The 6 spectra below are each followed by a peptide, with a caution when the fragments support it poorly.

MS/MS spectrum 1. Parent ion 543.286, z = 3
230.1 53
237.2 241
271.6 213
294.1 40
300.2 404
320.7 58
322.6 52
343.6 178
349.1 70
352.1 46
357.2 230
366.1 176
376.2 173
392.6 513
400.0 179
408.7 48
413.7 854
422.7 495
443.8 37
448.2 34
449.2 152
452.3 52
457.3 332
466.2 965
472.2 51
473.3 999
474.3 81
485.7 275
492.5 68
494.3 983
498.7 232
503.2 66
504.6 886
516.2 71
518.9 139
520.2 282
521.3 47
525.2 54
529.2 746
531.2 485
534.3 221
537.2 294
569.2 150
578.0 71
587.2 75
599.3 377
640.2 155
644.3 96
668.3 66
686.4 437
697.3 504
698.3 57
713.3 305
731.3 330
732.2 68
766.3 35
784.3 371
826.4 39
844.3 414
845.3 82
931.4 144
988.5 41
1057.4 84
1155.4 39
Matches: {"[TMT6plex]-S[Phospho]AQTSASVNPK[TMT6plex]": 0.90}
Annotation:
237.2	y2²⁺
294.1	y3²⁺
343.6	b5-H3PO4²⁺ or y4²⁺
376.2	y1
392.6	b5²⁺
422.7	y6²⁺ or b7-H3PO4²⁺
466.2	y7²⁺
473.3	y2
474.3	y2 isotope
529.2	b9-H3PO4²⁺
537.2	precursor-H2O³⁺
587.2	y3
599.3	b4-H3PO4
668.3	y4-H2O
686.4	y4
697.3	b4
698.3	b4 isotope
766.3	b5-H2O
784.3	b5
931.4	y7
1057.4	b9-H3PO4
1155.4	b9

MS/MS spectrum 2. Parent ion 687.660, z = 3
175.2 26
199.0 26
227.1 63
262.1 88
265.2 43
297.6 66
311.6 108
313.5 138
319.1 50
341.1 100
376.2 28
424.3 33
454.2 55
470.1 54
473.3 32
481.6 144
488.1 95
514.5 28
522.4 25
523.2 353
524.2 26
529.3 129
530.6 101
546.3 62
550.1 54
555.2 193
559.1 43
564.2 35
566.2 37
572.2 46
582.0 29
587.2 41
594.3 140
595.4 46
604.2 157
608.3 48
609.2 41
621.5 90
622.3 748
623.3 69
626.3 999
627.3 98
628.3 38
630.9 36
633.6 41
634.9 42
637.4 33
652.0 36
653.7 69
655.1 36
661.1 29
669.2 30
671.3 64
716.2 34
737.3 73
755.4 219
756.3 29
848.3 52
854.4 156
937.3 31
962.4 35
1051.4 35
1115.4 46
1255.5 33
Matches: {"[TMT6plex]-SHS[Phospho]VPENM[Oxidation]VEPPLSGR": 0.80, "[TMT6plex]-S[Phospho]HSVPENM[Oxidation]VEPPLSGR": 0.20}
Too few site-determining ions to place the modification firmly.
Annotation for the leading candidate:
175.2	y1
262.1	b3-H3PO4²⁺
265.2	y5²⁺
311.6	b4-H3PO4²⁺ or b3²⁺
313.5	y6²⁺
319.1	y3
454.2	b2
481.6	b7-H3PO4²⁺
523.2	b3-H3PO4
524.2	b3-H3PO4 isotope
529.3	y5
530.6	b7²⁺
555.2	b8-H3PO4²⁺
604.2	b8²⁺
608.3	y6-H2O
622.3	b4-H3PO4
623.3	b4-H3PO4 isotope
626.3	y6
627.3	y6 isotope
653.7	b9²⁺
669.2	b10-H3PO4²⁺
671.3	y12²⁺
737.3	y7-H2O
755.4	y7
756.3	y7 isotope
848.3	b6-H3PO4
854.4	y8
962.4	b7-H3PO4
1115.4	y10

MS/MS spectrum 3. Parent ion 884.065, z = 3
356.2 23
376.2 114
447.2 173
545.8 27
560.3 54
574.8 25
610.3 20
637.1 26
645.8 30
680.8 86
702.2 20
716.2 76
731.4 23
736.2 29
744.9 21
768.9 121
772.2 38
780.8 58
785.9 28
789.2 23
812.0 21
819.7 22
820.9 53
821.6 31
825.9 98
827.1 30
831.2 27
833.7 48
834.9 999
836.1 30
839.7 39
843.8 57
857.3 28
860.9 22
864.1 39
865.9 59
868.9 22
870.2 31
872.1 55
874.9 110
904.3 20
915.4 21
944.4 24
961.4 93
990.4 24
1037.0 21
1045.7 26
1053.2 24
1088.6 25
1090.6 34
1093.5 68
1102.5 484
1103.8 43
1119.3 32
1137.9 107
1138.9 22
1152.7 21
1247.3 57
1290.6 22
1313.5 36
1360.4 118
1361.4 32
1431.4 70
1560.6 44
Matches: {"[TMT6plex]-FDDS[Phospho]DTEQIAEEGDDNLAK[TMT6plex]": 0.75, "[TMT6plex]-FDDSDT[Phospho]EQIAEEGDDNLAK[TMT6plex]": 0.25}
Too few site-determining ions to place the modification firmly.
Annotation for the leading candidate:
376.2	y1
447.2	y2
545.8	y8²⁺
560.3	y3
610.3	y9²⁺
645.8	y10²⁺
680.8	b9²⁺
702.2	y11²⁺
716.2	b10²⁺
780.8	b11²⁺
904.3	y6
944.4	y7-NH3
961.4	y7
990.4	b6
1088.6	y18-H3PO4²⁺
1090.6	y8
1102.5	b17²⁺
1119.3	b7
1137.9	b18²⁺ or y18²⁺
1247.3	b8
1290.6	y10
1360.4	b9
1361.4	b9 isotope
1431.4	b10
1560.6	b11

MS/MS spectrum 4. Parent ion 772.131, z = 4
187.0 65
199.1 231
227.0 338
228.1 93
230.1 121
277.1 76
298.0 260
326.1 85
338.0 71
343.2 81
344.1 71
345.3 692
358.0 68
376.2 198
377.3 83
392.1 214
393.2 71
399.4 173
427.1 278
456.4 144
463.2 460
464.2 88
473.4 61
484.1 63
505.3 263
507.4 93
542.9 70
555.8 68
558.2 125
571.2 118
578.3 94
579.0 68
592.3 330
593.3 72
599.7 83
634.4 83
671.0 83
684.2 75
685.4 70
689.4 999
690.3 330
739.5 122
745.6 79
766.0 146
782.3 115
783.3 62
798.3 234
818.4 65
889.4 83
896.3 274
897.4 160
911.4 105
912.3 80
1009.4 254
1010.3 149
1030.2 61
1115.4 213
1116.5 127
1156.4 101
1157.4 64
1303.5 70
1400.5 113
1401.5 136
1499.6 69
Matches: {"[TMT6plex]-QGS[Phospho]SLNLFEDVQITEPEAEPESK[TMT6plex]": 0.75, "[TMT6plex]-QGSS[Phospho]LNLFEDVQITEPEAEPESK[TMT6plex]": 0.20}
Too few site-determining ions to place the modification firmly.
Annotation for the leading candidate:
345.3	y4²⁺
376.2	y1
463.2	y2
464.2	y2 isotope
484.1	b3-H3PO4
505.3	b7²⁺
558.2	y8²⁺
571.2	b4-H3PO4
592.3	y3
593.3	y3 isotope
684.2	b5-H3PO4
689.4	y4
690.3	y4 isotope
782.3	b5
783.3	b5 isotope
798.3	b6-H3PO4
818.4	y5
889.4	y6
896.3	b6
897.4	b6 isotope
911.4	b7-H3PO4
1009.4	b7
1010.3	b7 isotope
1115.4	y8
1116.5	y8 isotope
1156.4	b8
1157.4	b8 isotope
1400.5	b10
1499.6	b11

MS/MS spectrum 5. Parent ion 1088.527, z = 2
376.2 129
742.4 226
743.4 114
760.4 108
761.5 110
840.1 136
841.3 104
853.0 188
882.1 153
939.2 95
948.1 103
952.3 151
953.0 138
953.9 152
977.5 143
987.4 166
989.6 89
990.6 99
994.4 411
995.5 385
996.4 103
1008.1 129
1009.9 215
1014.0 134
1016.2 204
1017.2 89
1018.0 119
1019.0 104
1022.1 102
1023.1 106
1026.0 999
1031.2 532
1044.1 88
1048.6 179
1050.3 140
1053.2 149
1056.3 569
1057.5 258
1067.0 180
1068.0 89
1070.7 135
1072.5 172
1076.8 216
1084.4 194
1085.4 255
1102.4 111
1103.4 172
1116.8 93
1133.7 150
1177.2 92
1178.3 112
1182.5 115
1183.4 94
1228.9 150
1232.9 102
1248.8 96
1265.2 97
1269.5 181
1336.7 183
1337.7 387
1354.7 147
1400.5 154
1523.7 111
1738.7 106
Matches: unknown

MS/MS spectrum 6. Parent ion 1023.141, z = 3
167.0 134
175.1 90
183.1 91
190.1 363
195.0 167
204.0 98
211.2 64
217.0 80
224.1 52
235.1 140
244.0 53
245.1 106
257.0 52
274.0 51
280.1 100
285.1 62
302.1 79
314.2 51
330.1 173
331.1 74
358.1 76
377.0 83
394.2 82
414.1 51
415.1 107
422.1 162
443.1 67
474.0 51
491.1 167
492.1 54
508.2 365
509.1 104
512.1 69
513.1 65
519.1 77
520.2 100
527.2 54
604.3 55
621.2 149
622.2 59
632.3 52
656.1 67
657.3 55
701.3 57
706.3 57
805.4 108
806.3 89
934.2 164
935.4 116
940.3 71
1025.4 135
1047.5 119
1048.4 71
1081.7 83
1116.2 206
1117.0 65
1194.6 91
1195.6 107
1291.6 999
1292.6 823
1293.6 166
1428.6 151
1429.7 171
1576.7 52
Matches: unassigned

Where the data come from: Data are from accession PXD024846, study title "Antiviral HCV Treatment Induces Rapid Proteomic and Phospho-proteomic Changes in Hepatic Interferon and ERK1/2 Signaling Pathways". The analysed material came from Homo sapiens. Spectra were acquired on Orbitrap Fusion. Low-resolution MS/MS; allow 0.5 m/z on fragment masses.